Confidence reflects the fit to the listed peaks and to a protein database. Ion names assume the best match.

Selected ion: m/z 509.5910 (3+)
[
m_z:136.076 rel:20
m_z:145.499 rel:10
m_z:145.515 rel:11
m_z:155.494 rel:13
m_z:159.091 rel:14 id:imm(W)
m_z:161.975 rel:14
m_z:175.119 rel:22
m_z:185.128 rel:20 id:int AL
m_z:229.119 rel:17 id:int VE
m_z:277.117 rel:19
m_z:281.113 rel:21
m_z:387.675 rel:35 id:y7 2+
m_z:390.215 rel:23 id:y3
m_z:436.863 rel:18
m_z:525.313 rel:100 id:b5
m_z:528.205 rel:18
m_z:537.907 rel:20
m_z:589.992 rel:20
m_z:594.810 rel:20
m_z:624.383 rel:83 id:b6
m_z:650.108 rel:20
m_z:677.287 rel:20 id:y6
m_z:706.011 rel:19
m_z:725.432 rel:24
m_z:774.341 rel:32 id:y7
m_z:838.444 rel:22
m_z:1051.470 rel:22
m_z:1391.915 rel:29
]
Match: RPSALVEPDGDWGK
ID confidence: highly likely, 90%
Modifications: none
Monoisotopic mass: 1525.7525 Da
From protein: Glucans biosynthesis protein G (THSYN_12895, A0A2K8U856)
Location: 363-376
Species: Candidatus Thiodictyon

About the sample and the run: Organism(s): Candidatus Thiodictyon syntrophicum str. Cad16. Sample details: strain: Cad16T; genome: GCA_002813775.1; material: cells from in situ dialysis bag culture; medium: autotrophic Pfennig's medium II; setting: Lake Cadagno chemocline, in situ. Digestion of the proteins employed trypsin. Instrument: Q Exactive; fragmentation: HCD.